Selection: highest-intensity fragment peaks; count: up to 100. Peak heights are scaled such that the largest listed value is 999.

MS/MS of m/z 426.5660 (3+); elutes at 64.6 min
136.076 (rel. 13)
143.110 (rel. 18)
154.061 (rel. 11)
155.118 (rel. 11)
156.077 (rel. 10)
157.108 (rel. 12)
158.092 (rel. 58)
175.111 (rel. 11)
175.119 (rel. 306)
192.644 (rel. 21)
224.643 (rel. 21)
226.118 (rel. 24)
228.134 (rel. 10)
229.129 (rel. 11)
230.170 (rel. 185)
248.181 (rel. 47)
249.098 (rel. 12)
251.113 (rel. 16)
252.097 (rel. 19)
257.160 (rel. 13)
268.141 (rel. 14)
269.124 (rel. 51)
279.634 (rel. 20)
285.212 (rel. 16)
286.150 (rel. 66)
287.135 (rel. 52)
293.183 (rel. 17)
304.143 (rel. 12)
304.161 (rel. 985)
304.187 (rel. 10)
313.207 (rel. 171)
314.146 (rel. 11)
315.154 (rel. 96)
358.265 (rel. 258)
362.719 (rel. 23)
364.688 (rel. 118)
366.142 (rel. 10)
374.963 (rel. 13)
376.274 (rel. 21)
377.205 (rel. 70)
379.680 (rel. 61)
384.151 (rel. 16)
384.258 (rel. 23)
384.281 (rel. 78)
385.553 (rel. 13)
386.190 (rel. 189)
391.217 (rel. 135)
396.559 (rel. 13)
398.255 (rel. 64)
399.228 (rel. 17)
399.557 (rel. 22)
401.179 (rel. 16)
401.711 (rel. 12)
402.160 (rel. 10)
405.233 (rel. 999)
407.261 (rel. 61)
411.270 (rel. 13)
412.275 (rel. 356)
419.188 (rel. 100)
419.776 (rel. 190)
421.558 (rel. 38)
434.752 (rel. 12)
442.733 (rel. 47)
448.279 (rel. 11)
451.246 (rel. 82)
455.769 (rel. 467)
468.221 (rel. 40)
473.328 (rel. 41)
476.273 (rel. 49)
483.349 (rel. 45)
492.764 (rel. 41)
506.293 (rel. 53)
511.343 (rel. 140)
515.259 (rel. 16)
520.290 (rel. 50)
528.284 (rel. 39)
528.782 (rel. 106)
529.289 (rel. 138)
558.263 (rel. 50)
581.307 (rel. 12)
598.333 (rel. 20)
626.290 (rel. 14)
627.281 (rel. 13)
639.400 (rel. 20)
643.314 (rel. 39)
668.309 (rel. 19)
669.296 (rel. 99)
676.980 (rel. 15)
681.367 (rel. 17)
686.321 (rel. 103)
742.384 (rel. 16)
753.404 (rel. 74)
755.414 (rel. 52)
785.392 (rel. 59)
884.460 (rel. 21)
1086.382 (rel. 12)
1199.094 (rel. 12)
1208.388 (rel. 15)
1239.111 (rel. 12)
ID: (+229.16)-M(+15.99)VVQRDER
ID confidence: 0.98
Molecular formula: C49[13C]4H93N16[15N]O17S | Calculated mass: 1276.6761 Da | Mass error: +0.1 ppm | Explained intensity: 52% | Cleavages seen: 5 of 7 | Taxon: Homo sapiens | Neutral mass: 1276.676 Da
Labelled peaks: 405.233 is p-CH4SO+++, 304.161 is y2, 412.275 is b2-CH4SO, 175.119 is y1, 230.170 is tag ion, 511.343 is b3-CH4SO, 686.321 is y5-NH3, 419.188 is y3, 451.246 is y7++, 377.205 is b1, 286.150 is y2-H2O, 785.392 is y6-NH3, 158.092 is y1-NH3, 287.135 is y2-NH3, 558.263 is y4-NH3, 476.273 is b2, 442.733 is y7-NH3++, 884.460 is y7-NH3, 279.634 is y4-NH3++, 639.400 is b4-CH4SO, 401.179 is y3-H2O, 401.711 is y6++, 157.108 is y1-H2O, 448.279 is a2, 402.160 is y3-NH3

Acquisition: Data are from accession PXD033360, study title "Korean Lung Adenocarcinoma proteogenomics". Species of origin: Homo sapiens. Protein digestion was performed with trypsin. These are HCD spectra acquired on Q Exactive.